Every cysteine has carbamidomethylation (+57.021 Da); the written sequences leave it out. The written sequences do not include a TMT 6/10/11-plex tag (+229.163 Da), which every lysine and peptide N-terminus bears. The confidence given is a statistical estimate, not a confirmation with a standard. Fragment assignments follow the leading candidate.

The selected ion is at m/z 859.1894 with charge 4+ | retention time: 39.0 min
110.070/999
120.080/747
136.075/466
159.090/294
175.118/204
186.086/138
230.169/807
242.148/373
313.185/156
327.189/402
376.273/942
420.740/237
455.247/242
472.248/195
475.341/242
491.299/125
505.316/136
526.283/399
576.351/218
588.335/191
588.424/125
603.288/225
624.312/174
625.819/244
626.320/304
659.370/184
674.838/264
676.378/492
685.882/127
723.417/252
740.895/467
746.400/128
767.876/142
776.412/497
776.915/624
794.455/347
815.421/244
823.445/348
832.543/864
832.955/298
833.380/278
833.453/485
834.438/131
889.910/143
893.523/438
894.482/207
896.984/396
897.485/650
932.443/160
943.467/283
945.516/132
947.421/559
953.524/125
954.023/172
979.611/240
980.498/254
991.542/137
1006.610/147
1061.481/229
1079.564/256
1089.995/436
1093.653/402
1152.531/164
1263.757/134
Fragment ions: 376.273 y1; 505.316 y2; 576.351 y3; 723.417 y4; 794.455 y5; 893.523 y6; 1006.610 y7; 420.740 b5++; 624.312 b8++; 674.838 b9++; 767.876 b10++; 889.910 b12++; 947.421 b13++; 823.445 b5-NH3; 110.070 imm. H; 120.080 imm. F; 159.090 imm. W; 230.169 whole tag
Rank 1: LRPEDMFETWEDDLNGIHIVAFAEK
Est. probability: 0.99
Mods: only the fixed ones; Calculated monoisotopic mass: 3432.7430 Da; Matched intensity: 35%; Observed mass: 3432.728 Da; Order taken from the database: L1-D5, M6-E8, E11-D12, L14-H18
Probably co-isolated: MNLASSFVNGFVNAAFGQDK, charge 3, m/z 859.11; its peaks: 491.299 y2; 588.335 b3; 659.370 b4; 676.378 y4; 746.400 b5; 894.482 y6; 980.498 b7; 1079.564 b8

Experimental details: Protein digestion was performed with trypsin. Fragmented by HCD.